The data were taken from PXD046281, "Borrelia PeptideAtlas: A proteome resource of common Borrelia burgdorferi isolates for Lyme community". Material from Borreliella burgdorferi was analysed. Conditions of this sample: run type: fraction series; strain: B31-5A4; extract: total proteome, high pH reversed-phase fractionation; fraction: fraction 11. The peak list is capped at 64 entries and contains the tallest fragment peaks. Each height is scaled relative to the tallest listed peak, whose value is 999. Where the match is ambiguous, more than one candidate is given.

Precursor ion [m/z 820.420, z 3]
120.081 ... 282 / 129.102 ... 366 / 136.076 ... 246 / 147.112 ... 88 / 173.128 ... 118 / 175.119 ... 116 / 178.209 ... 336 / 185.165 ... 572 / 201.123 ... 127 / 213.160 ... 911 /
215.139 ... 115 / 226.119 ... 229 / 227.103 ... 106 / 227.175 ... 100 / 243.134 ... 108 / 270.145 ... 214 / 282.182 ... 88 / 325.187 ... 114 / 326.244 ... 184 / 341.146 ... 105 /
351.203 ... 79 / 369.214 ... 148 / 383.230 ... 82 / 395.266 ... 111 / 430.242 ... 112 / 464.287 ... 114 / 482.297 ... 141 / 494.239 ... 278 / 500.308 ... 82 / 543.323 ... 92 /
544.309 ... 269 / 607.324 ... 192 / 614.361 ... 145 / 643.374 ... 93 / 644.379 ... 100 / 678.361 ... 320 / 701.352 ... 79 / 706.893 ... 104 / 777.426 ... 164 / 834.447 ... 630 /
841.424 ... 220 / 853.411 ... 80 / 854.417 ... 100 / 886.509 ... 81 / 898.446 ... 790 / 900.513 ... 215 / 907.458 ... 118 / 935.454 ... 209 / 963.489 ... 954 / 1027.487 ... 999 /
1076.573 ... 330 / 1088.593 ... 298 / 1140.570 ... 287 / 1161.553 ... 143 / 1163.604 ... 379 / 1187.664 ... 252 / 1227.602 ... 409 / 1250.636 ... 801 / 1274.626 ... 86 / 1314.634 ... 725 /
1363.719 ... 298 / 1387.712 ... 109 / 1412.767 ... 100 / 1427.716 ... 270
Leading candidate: [Acetyl]-GNT[Phospho]LRRVLLSSIEGYAITAM[Oxidation]R
Assignment confidence: moderate
Runners-up: [Acetyl]-GNTLRRVLLS[Phospho]SIEGYAITAM[Oxidation]R - very weak
Precursor neutral mass: 2458.238 Da
Matched peaks for the leading candidate: 175.12 = y1 | 494.24 = y4 | 607.32 = y5 | 678.36 = y6 | 841.42 = y7 | 898.45 = y8 | 1027.49 = y9 | 1140.57 = y10 | 1227.60 = y11 | 1314.63 = y12 | 1427.72 = y13 | 430.24 = y4-CH4SO | 543.32 = y5-CH4SO | 614.36 = y6-CH4SO | 777.43 = y7-CH4SO | 834.45 = y8-CH4SO | 963.49 = y9-CH4SO | 1076.57 = y10-CH4SO | 1163.60 = y11-CH4SO | 1250.64 = y12-CH4SO | 1363.72 = y13-CH4SO | 326.24 = internal VLL | 136.08 = immonium Y